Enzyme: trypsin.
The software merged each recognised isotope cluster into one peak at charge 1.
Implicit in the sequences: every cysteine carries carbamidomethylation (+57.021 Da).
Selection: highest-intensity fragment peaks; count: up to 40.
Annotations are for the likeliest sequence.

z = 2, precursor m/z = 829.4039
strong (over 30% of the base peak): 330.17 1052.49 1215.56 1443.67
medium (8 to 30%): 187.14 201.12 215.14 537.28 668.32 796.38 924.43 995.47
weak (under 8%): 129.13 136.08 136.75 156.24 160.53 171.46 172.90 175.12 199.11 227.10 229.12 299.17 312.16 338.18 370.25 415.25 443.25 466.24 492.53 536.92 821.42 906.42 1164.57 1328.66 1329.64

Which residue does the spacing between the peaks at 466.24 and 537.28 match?
gap=71.04; residue=alanine (A); residue mass=71.04

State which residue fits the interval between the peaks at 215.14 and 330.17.
The spacing of 115.03 matches aspartate (D), whose residue mass is 115.03.

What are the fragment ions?
y1 175.12
y2 338.18
y3 466.24
y4 537.28
y5 668.32
y6 796.38
y7 924.43
y8 995.47
y9 1052.49
y10 1215.56
y11 1328.66
y12 1443.67
b2 215.14
b3 330.17
b4 443.25
b3-H2O 312.16
a2 187.14
a4 415.25
int. LD-CO 201.12
int. LD 229.12
immonium Y 136.08

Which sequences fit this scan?
TLDIYGAQQMAQYR - 99%